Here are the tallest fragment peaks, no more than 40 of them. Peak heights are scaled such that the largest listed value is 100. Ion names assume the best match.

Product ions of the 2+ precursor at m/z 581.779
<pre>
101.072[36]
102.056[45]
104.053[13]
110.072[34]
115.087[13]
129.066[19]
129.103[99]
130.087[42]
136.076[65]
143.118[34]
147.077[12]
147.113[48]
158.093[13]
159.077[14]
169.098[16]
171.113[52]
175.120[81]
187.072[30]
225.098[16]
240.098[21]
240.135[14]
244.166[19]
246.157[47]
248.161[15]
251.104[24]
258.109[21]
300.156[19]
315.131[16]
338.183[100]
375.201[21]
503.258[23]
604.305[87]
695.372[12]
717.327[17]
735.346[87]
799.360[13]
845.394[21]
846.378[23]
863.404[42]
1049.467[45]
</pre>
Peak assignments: y_1 (175.120) | y_2 (246.157) | y_3 (375.201) | y_4 (503.258) | y_5 (604.305) | y_6 (735.346) | y_7 (863.404) | y_9 (1049.467) | b_2 (171.113) | b_3 (300.156) | y_1-NH3 (158.093) | y_7-H2O (845.394) | y_7-NH3 (846.378) | a_2 (143.118) | internal GE-CO (159.077) | internal GE (187.072) | internal EQ-H2O (240.098) | internal EQ (258.109) | internal GEQ (315.131) | imm. Q (101.072) | imm. E (102.056) | imm. M (104.053)
Hits:
  LGEQMTQEAR (prob. 0.99)
Formula: C46H79N15O18S | Theoretical neutral mass: 1161.5448 Da | Share of listed intensity explained: 58% | Cleavages seen: 9 of 9 | Protein: Peregrin (BRPF1, P55201) | Protein positions: 1130-1139 | Protein's organism: Homo sapiens | Stretches of unproven order: none

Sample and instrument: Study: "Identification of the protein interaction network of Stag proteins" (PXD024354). Organism of origin: Homo sapiens. Proteins were subjected to digestion with trypsin. For these measurements the instrument was Q Exactive. Fragment peaks have been charge-reduced to 1+ wherever their charge could be determined.